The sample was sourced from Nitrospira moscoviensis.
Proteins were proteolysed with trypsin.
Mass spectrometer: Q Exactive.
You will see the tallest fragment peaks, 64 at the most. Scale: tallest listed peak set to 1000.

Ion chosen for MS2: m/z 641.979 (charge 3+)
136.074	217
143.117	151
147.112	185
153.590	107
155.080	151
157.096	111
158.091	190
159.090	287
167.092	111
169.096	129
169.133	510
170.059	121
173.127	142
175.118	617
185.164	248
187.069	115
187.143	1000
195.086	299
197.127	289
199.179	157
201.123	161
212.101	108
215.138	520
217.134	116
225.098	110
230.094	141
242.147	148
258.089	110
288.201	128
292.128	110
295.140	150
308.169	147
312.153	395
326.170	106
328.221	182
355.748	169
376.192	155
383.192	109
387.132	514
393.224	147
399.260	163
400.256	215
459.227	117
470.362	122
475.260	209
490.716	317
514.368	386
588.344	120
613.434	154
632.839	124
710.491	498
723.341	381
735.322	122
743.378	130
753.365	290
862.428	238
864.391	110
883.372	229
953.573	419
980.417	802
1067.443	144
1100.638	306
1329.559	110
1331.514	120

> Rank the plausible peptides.
TILAPVDFSPC[Carbamidomethyl]SNEAFR [99%]

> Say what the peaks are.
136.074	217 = none
143.117	151 = none
147.112	185 = none
153.590	107 = none
155.080	151 = none
157.096	111 = none
158.091	190 = y1-NH3
159.090	287 = none
167.092	111 = none
169.096	129 = none
169.133	510 = none
170.059	121 = none
173.127	142 = none
175.118	617 = y1
185.164	248 = none
187.069	115 = none
187.143	1000 = a2
195.086	299 = none
197.127	289 = b2-H2O
199.179	157 = none
201.123	161 = none
212.101	108 = none
215.138	520 = b2
217.134	116 = none
225.098	110 = none
230.094	141 = none
242.147	148 = none
258.089	110 = none
288.201	128 = none
292.128	110 = none
295.140	150 = none
308.169	147 = none
312.153	395 = internal PVD
326.170	106 = none
328.221	182 = b3
355.748	169 = none
376.192	155 = y3-NH3
383.192	109 = internal APVD
387.132	514 = none
393.224	147 = y3
399.260	163 = b4
400.256	215 = none
459.227	117 = none
470.362	122 = none
475.260	209 = none
490.716	317 = y8++
514.368	386 = none
588.344	120 = none
613.434	154 = none
632.839	124 = none
710.491	498 = none
723.341	381 = y6
735.322	122 = none
743.378	130 = none
753.365	290 = none
862.428	238 = none
864.391	110 = none
883.372	229 = y7
953.573	419 = none
980.417	802 = y8
1067.443	144 = y9
1100.638	306 = none
1329.559	110 = y11
1331.514	120 = none
Probably mixed in: EGAM[Oxidation]LLGHFGGEPVLLIR (3+, m/z 642.35): b2 187.069, y2 288.201, y4 514.368, y5 613.434, y6 710.491, y9 953.573, y10 1100.638